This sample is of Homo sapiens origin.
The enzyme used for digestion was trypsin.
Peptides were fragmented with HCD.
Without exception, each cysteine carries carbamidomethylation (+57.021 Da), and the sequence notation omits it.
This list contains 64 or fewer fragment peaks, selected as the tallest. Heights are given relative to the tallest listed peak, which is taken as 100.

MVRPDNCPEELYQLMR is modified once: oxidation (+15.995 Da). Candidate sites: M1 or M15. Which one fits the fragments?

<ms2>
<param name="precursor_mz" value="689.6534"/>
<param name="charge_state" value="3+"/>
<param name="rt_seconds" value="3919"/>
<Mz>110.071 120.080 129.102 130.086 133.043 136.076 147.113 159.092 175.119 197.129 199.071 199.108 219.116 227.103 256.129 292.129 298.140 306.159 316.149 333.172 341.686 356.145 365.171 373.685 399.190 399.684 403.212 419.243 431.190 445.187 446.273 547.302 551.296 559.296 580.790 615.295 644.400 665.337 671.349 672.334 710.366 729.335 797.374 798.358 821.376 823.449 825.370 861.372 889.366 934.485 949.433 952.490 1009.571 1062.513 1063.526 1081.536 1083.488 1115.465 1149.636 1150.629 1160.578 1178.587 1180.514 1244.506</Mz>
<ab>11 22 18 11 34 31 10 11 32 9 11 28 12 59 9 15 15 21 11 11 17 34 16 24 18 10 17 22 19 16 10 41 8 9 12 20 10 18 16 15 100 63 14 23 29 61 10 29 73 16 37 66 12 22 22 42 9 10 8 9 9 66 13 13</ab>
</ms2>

It is M1, and not M15, that fits y5 at 710.366, b7 at 889.366 and y9 at 1178.587. The residue carrying it is M1: M(ox)VRPDNCPEELYQLMR.

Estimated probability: 99%
Peak annotations: y1 (175.119), y2 (306.159), y3 (419.243), y4 (547.302), y5 (710.366), y6 (823.449), y7 (952.490), y8 (1081.536), y9 (1178.587), b3 (403.212), b5 (615.295), b6 (729.335), b6²⁺ (365.171), b7 (889.366), b7²⁺ (445.187), b9 (1115.465), b10 (1244.506), y7-H2O (934.485), y8-H2O (1063.526), y9-H2O (1160.578), y9-H2O²⁺ (580.790), b5-CH4SO (551.296), b6-CH4SO (665.337), b7-CH4SO (825.370), a2 (219.116), a7 (861.372), internal PE-CO (199.108), internal PE (227.103), internal YQ (292.129), internal PEE (356.145), immonium C(cam) (133.043), immonium Y (136.076)